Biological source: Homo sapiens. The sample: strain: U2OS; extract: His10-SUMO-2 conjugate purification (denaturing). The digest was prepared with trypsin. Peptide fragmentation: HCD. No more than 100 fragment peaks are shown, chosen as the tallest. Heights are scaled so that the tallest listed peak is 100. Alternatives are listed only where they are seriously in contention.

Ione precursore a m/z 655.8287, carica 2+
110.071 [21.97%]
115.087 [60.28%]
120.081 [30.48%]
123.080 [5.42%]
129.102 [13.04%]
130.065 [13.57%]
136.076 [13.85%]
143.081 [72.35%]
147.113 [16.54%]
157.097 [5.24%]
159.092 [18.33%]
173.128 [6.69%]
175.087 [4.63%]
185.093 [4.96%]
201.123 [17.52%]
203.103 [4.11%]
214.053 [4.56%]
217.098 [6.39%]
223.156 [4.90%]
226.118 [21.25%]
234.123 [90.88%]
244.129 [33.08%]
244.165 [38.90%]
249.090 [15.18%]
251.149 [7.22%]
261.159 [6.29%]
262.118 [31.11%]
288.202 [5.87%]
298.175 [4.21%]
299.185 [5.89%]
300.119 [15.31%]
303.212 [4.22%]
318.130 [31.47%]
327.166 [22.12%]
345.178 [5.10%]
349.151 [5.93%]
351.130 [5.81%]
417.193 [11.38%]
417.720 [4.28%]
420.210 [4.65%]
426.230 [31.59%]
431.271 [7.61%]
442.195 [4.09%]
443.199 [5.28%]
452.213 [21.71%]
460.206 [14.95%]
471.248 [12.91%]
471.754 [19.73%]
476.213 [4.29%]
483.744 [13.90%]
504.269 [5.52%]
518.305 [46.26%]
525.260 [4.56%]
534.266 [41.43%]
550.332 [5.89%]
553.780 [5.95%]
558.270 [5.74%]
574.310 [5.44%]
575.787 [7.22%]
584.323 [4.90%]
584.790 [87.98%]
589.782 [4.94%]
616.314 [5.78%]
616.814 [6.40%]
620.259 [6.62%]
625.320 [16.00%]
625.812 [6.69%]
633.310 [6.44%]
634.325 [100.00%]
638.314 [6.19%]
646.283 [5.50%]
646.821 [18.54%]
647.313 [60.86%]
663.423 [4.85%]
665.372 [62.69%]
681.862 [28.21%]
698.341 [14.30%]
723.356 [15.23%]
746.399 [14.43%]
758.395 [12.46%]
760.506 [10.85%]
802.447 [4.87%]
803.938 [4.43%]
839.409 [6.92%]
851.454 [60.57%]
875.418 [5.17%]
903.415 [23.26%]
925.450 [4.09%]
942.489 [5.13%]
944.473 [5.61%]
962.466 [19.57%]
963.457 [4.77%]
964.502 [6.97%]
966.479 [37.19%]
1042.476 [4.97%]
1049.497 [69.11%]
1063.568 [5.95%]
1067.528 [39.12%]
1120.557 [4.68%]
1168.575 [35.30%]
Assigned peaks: 147.113 = y1 +K, 303.212 = y2 +R, 431.271 = y3 +Q, 518.305 = y4 +S, 665.372 = y5 +F, 851.454 = y6 +W, 426.230 = y6++, 966.479 = y7 +D, 483.744 = y7++, 1067.528 = y8 +T, 534.266 = y8++, 1168.575 = y9 +T, 584.790 = y9++, 143.081 = b1 +(+43.01)-V, 244.129 = b2 +T, 345.178 = b3 +T, 460.206 = b4 +D, 646.283 = b5 +W, 129.102 = y1-H2O, 417.720 = y6-NH3++, 525.260 = y8-H2O++, 575.787 = y9-H2O++, 226.118 = b2-H2O, 327.166 = b3-H2O, 442.195 = b4-H2O, 115.087 = a1, 646.821 = p-H2O++, 647.313 = p-NH3++, 185.093 = TT-H2O internal, 203.103 = TT internal, 300.119 = TTD-H2O internal, 318.130 = TTD internal, 120.081 = imm. F, 159.092 = imm. W
Match: (+43.01)-VTTDWFSQRK (0.99)
Chemical formula: C58H87N17O18
Precursor error: +1.0 ppm
Bonds covered: 9 of 9
Protein match: E3 ubiquitin-protein ligase Arkadia (RNF111, Q6ZNA4)
Species: Homo sapiens
Precursor neutral mass: 1309.643 Da